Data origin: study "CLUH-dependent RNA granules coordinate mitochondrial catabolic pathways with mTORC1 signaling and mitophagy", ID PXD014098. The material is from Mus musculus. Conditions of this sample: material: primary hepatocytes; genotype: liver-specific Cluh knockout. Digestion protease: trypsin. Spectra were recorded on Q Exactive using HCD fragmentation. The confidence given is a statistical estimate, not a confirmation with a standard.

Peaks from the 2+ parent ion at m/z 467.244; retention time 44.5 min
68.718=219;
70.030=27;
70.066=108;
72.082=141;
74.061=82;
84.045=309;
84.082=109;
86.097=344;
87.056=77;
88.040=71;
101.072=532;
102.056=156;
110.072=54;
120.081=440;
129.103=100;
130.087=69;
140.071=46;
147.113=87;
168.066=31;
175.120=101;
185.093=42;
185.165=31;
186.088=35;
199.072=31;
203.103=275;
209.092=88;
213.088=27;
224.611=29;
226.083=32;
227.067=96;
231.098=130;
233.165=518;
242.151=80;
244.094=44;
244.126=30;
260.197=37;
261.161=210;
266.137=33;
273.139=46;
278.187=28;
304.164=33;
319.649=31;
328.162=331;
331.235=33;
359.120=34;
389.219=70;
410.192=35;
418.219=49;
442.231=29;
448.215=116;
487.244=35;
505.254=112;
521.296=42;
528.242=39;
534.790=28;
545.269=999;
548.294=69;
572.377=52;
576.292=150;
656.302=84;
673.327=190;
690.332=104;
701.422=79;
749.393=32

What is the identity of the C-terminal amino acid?
R, that is, arginine.

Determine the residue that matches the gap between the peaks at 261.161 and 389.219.
The distance between the peaks is 128.058, which fits the residue mass of glutamine (Q), 128.059.

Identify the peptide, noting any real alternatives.
FLQPGSQ(+0.98)R
Reliability: high, 98%

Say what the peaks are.
545.269 y5; 101.072 Q immonium; 233.165 a2; 120.081 F immonium; 86.097 L/I immonium; 328.162 y6-18^2; 84.045 Q-17 immonium; 261.161 b2; 673.327 y6; 448.215 y4; 70.066 P immonium; 175.120 y1; 656.302 y6-17; 242.151 int LQ; 389.219 b3; 273.139 y5^2; 528.242 y5-17; 304.164 y2; 224.611 y4^2

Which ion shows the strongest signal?
It is y5 at m/z 545.269: the last 5 residues (PGSQR), charge 1+.

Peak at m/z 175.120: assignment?
What appears at m/z 175.120 is y1, namely the last residue (R), charge 1+.

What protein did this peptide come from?
Glutathione S-transferase A1 (Gsta1, P13745), residues 197 to 204; it is shared, with other genes numbering 3.